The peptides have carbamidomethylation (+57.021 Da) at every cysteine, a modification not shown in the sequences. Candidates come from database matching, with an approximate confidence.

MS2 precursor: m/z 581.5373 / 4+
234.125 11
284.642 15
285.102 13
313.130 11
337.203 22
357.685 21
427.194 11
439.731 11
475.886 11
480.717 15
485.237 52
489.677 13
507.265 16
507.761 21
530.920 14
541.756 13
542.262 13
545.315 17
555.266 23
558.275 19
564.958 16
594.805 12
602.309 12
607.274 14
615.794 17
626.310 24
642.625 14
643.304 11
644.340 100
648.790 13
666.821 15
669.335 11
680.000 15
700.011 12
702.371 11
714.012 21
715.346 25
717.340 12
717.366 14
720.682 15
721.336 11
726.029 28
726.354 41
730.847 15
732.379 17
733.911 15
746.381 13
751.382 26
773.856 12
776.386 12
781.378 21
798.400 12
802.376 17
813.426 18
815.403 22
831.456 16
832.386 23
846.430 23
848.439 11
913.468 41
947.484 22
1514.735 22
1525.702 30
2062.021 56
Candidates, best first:
1) FNGGRPSVYHNFTTTPNNTAK: 0.90
Formula: C102H151N31O32 | Calculated mass: 2322.1141 Da | Error: +2.6 ppm | Intensity explained: 29% | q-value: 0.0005 | Protein match: DUF4302 domain-containing protein (SAMN05444388_11094, A0A1M5SQK9) | Position in protein: 360-380 | Observed mass: 2322.120 Da | Stretches of unproven order: G3-H10, N11-F12, P16-A20
Peak labels: y6 (644.340); y8 (846.430); y9 (947.484); y19 (2062.021); y20^3 (726.029); b10^2 (558.275); b20^3 (726.354); b8-NH3 (798.400); b13-NH3^2 (730.847); b14-NH3^2 (781.378); a2 (234.125); internal TPNN (427.194)

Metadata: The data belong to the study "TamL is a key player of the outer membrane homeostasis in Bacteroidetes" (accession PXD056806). Organism(s): Flavobacterium johnsoniae. The sample: medium: CYE medium. The digest was prepared with trypsin. Data acquired on timsTOF Pro.